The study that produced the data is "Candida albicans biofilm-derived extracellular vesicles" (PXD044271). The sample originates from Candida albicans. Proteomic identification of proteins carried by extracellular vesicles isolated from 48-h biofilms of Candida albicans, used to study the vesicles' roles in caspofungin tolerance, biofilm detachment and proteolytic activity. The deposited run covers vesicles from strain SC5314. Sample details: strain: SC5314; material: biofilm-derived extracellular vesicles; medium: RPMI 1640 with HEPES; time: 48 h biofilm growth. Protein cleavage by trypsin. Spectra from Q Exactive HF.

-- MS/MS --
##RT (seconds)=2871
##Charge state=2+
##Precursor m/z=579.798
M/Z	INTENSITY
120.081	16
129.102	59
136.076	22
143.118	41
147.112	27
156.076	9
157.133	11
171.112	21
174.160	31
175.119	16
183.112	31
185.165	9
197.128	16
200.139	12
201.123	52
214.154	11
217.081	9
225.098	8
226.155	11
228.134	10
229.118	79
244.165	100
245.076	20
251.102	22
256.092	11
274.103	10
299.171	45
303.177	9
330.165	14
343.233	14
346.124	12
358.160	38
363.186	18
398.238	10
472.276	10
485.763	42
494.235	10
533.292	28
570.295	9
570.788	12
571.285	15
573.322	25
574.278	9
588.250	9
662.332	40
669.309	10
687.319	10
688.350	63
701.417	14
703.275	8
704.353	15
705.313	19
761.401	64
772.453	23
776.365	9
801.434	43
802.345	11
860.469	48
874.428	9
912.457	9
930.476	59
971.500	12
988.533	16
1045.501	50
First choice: LDELDTEVPK - confident, 99%
PTMs: none; Cleavages seen: 9 of 9; Protein match: proline--tRNA ligase (CAALFM_C703660CA, Q59R20); Residues: 569-578; Neutral mass: 1157.581 Da
Peak assignments: y1 147.112, y2 244.165, y3 343.233, y4 472.276, y5 573.322, y6 688.350, y7 801.434, y8 930.476, y9 1045.501, b2 229.118, b3 358.160, b6 687.319, y1-H2O 129.102, y2-H2O 226.155, y8-H2O 912.457, b6-H2O 669.309, a2 201.123, a3 330.165, parent-H2O++ 570.788, parent-NH3++ 571.285, int. VP 197.128, int. DT 217.081, int. DE 245.076, int. DTE 346.124